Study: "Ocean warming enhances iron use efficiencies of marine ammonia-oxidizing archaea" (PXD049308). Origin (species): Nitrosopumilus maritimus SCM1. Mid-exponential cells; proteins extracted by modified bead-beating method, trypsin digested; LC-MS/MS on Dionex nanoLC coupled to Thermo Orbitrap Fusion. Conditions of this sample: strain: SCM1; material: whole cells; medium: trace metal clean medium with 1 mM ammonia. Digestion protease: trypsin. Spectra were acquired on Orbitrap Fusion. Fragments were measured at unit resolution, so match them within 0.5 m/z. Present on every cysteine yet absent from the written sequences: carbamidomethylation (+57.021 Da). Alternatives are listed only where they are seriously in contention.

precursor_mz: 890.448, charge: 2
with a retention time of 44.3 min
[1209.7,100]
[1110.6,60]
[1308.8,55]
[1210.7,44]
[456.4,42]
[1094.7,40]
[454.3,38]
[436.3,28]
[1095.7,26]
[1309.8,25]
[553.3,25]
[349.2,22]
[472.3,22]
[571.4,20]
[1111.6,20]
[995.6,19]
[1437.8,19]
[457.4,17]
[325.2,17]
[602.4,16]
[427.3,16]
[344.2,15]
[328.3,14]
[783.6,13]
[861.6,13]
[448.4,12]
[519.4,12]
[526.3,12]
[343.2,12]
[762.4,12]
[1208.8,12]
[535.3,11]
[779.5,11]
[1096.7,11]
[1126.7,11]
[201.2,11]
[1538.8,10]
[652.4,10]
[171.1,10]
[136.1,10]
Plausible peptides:
- SGPTEVVDTDLFAVMAK - near certain
Modified residues: none
Chemical formula: C78H126N18O27S
Theoretical neutral mass: 1778.8761 Da
Intensity explained: 64%
Cleavages seen: 10 of 16
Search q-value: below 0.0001
Peak assignments:
mz,ion
201.2,y2-NH3
325.2,b4-H2O
343.2,b4
349.2,y3
448.4,y4
454.3,b5-H2O
472.3,b5
519.4,y5
553.3,b6-H2O
571.4,b6
652.4,b7-H2O
762.4,y7-NH3
779.5,y7
995.6,y9
1110.6,y10
1111.6,y10 isotope
1209.7,y11
1210.7,y11 isotope
1308.8,y12
1309.8,y12 isotope
1437.8,y13
1538.8,y14